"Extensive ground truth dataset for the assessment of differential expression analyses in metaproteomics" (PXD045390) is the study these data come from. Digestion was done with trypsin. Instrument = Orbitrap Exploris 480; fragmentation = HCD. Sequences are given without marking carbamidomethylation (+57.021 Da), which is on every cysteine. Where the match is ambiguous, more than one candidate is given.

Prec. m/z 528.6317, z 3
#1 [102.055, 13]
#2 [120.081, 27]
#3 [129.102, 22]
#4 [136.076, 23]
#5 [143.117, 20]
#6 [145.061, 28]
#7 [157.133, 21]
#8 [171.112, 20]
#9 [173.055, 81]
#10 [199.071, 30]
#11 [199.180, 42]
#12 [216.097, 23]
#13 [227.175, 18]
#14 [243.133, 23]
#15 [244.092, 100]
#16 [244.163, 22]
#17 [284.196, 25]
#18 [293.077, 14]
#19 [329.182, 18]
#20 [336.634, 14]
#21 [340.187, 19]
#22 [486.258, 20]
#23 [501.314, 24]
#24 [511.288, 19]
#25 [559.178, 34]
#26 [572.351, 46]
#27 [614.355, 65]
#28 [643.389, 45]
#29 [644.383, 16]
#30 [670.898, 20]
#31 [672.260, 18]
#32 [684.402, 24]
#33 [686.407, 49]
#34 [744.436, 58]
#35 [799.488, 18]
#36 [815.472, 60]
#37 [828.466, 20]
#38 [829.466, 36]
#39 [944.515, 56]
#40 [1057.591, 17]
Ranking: {"N[Deamidated]GALGIIEATAATRPK": "fairly confident"}
Molecular formula: C68H118N20O23
Theoretical neutral mass: 1582.8679 Da
Mass error: +3.4 ppm
Matched intensity: 66%
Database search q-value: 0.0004
Stretches of unproven order: N1-G2, G5-I6, T13-R14, P15-K16
Annotation: 102.055 = immonium E | 129.102 = y1-H2O | 143.117 = int. LG-CO | 145.061 = a2 | 171.112 = int. LG | 173.055 = b2 | 199.180 = int. II-CO | 216.097 = a3 | 227.175 = int. II | 243.133 = int. IE | 244.092 = b3 | 244.163 = y2 | 284.196 = int. LGI | 501.314 = y4 | 572.351 = y5 | 614.355 = y12++ | 643.389 = y6 | 670.898 = y13++ | 744.436 = y7 | 815.472 = y8 | 944.515 = y9 | 1057.591 = y10